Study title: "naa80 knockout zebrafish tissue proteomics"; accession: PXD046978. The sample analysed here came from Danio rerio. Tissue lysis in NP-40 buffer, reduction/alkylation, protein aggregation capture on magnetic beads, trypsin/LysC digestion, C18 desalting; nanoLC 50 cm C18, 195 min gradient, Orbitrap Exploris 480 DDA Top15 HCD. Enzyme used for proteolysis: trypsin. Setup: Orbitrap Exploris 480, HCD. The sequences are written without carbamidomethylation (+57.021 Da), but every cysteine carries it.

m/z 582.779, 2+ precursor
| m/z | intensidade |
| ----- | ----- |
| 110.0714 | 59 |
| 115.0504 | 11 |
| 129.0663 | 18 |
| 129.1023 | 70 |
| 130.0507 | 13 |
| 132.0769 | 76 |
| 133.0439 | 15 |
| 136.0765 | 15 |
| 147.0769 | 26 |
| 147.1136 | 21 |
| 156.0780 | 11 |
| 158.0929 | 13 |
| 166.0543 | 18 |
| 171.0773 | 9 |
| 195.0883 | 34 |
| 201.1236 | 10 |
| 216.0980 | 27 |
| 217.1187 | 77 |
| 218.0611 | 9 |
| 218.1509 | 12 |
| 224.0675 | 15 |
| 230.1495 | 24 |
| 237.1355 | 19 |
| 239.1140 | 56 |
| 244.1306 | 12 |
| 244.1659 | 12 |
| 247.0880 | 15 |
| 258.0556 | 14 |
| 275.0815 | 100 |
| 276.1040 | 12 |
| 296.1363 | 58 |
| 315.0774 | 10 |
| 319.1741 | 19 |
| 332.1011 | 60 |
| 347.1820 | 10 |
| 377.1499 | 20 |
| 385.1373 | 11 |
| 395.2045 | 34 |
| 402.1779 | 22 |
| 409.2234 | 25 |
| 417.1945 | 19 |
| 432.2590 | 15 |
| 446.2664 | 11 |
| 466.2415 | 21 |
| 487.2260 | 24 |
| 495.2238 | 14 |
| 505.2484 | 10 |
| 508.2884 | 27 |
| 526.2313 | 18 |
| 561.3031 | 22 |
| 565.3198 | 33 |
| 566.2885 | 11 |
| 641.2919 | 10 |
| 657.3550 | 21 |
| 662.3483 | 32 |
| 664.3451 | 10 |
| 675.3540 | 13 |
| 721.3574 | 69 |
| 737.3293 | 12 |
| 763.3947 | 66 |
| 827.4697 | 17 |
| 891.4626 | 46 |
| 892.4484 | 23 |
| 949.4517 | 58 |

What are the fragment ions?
[(319.1741, "y3 +SGR"), (432.2590, "y4 +L"), (561.3031, "y5 +E"), (662.3483, "y6 +T"), (763.3947, "y7 +T"), (892.4484, "y8 +E"), (949.4517, "y9 +G"), (216.0980, "b2 +TN"), (158.0929, "y1-NH3"), (385.1373, "b4-NH3")]

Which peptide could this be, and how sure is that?
TNGETTELSGR, 99%

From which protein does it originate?
Dehydrogenase/reductase (SDR family) member 1 (dhrs1, Q6GQN9), residues 221 to 231.

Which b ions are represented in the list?
b2.